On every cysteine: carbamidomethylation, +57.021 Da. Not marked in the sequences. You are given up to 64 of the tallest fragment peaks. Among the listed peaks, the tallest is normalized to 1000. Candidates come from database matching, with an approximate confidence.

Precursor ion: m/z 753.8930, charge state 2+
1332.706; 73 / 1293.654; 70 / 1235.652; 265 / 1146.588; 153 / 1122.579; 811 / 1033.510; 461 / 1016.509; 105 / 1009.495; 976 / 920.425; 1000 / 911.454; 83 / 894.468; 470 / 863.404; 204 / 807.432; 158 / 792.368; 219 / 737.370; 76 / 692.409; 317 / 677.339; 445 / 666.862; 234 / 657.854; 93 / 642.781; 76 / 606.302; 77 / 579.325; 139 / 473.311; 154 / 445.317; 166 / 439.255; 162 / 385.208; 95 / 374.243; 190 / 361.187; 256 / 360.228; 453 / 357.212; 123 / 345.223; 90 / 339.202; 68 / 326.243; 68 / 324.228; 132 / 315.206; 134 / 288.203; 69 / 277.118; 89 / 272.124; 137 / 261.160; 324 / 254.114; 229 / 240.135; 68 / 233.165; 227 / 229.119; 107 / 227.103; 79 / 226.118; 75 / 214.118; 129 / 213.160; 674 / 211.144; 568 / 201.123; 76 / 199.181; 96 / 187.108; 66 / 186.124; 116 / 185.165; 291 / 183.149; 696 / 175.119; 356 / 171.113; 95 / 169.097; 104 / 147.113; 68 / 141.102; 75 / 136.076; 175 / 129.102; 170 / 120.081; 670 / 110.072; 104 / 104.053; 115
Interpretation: SSPLLDSDLSFGLR (0.99)
Modified residues: none; Chemical formula: C66H107N17O23; Theoretical neutral mass: 1505.7726 Da; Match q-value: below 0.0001; From protein: Syntrophin alpha 1 (snta1, A0A8C4F4U0); Position in protein: 351-364; Neutral mass: 1505.771 Da
Fragment matches: 175.119 y1, 288.203 y2, 345.223 y3, 579.325 y5, 692.409 y6, 807.432 y7, 894.468 y8, 1009.495 y9, 1122.579 y10, 1235.652 y11, 1332.706 y12, 666.862 y12^2+, 272.124 b3, 385.208 b4, 657.854 y12-H2O^2+, 254.114 b3-H2O, 357.212 a4, 324.228 int PLL, 439.255 int PLLD, 120.081 imm(F)
Probably mixed in: VLFLLGADAGCITR (2+), giving 213.160 b2, 360.228 b3, 473.311 b4, 606.302 y5, 677.339 y6, 792.368 y7, 863.404 y8, 920.425 y9, 1033.510 y10, 1146.588 y11, 1293.654 y12

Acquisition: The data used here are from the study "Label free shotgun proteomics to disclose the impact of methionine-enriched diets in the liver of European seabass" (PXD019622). The sample analysed here came from Dicentrarchus labrax. Experimental condition: material: liver; time: 85 days of feeding. Proteins were digested with trypsin. Run on Q Exactive.